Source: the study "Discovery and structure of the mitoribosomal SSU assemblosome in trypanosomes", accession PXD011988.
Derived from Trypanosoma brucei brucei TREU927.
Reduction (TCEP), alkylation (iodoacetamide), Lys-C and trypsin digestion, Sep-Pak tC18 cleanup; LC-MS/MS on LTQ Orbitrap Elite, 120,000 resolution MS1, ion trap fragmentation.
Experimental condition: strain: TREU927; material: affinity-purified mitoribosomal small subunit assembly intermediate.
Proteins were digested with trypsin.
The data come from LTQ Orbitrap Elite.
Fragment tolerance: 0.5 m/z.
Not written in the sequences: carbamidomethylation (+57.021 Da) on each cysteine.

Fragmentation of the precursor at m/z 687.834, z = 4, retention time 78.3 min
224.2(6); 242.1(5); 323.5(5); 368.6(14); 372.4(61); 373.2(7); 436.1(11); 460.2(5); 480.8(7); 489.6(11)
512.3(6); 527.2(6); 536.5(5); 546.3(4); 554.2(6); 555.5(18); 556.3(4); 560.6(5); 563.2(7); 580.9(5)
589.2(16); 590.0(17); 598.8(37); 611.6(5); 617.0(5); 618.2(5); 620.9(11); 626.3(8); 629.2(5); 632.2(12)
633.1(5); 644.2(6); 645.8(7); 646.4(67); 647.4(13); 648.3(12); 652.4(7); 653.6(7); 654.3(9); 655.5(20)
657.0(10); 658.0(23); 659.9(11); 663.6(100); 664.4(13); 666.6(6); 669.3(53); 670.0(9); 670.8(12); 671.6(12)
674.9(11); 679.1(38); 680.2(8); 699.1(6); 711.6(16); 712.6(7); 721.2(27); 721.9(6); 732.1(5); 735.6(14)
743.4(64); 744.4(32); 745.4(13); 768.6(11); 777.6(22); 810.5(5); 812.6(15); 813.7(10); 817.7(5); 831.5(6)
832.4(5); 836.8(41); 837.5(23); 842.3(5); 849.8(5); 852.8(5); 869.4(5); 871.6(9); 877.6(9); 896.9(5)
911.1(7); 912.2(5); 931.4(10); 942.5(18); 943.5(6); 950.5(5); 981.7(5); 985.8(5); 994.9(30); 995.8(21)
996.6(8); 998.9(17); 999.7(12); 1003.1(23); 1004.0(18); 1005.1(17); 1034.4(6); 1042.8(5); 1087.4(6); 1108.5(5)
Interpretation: QLGMDHALEEALMLSSEQPPLNFR plus a sodium ion in place of a proton (+21.982 Da), site not determined
Assignment confidence: 0.90
From protein: Uncharacterized protein (Tb10.389.1710, Q389D7)
Measured neutral mass: 2747.307 Da
What each peak is:
  224.2 b2-H2O
  242.1 b2
  372.4 y6²⁺
  436.1 y3
  555.5 y9²⁺
  646.4 y5
  647.4 y5 M+1
  721.2 y12²⁺
  743.4 y6
  744.4 y6 M+1
  777.6 y13²⁺
  836.8 y22³⁺
  871.6 y7
  877.6 y15²⁺
  998.9 y17²⁺